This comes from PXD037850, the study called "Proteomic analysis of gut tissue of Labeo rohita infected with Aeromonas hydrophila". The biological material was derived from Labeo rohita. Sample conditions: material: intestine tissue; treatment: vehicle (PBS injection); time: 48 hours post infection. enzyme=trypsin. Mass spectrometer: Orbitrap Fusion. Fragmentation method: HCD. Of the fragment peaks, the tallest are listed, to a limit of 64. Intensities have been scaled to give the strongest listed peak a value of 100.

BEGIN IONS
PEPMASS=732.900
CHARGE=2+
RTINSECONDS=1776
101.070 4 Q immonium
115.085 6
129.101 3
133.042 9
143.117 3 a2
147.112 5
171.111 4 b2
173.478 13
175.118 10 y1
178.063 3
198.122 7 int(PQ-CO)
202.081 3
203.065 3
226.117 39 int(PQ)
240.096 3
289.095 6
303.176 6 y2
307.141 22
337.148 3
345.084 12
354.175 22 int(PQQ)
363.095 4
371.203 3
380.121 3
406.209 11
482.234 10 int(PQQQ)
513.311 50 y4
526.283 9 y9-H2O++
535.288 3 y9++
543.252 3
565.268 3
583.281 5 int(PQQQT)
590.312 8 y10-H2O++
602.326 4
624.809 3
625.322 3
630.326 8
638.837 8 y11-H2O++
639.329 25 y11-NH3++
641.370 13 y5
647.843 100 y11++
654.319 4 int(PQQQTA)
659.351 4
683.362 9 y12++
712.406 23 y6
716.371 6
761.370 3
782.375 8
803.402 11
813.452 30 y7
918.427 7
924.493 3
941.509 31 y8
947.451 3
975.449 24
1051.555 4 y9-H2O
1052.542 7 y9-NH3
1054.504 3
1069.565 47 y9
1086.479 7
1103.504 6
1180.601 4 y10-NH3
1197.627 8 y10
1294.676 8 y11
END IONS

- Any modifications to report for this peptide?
  The answer is no.

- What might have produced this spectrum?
  VAPQQQTAQPIQR (0.99)
Apparently also in the isolation window: DSC[Carbamidomethyl]QGDSGGPVVC[Carbamidomethyl]K (2+), giving y1 = 147.112, b2 = 203.065, y2 = 307.141, b3 = 363.095, y3 = 406.209, y5 = 602.326, y6 = 659.351, y7 = 716.371, y8 = 803.402, y9 = 918.427, y10 = 975.449, y11 = 1103.504